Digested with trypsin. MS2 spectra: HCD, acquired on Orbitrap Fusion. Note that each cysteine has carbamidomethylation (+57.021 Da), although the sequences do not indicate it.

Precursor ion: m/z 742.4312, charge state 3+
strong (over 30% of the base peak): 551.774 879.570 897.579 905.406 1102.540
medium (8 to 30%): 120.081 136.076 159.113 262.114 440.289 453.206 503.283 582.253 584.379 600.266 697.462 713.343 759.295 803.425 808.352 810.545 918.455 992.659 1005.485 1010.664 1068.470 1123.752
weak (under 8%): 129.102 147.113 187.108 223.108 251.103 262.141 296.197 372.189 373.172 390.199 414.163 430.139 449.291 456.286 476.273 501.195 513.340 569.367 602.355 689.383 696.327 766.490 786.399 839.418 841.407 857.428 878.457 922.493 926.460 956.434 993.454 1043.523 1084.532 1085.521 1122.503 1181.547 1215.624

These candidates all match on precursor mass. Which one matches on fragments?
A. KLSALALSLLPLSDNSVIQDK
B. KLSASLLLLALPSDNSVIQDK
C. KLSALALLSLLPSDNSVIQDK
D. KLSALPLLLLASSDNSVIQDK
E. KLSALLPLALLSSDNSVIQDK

C, sequence KLSALALLSLLPSDNSVIQDK. Per candidate, the matched b and y ions number 16 for A, 14 for B, 20 for C, 10 for D and 10 for E.

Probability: 99%
Peaks accounted for: {"y10": 1102.54, "b9-H2O": 879.57, "b9": 897.58, "y10++": 551.77, "b7": 697.46, "b10": 1010.66, "y9": 1005.49, "y4": 503.28, "b8": 810.55, "b6": 584.38, "b10-H2O": 992.66, "internal SV-CO": 159.11, "y8": 918.46, "y7": 803.43, "b9-H2O++": 440.29, "b11": 1123.75, "internal PSDNSV": 600.27, "y3": 390.20, "y10-NH3": 1085.52, "y10-H2O": 1084.53, "y1-H2O": 129.10, "y11": 1215.62, "y3-NH3": 373.17, "y6": 689.38, "internal PSDN": 414.16, "internal PSDNS": 501.20, "y2": 262.14, "y5": 602.36, "y7-NH3": 786.40, "internal SV": 187.11, "b9++": 449.29, "b5": 513.34, "y1": 147.11, "y3-H2O": 372.19}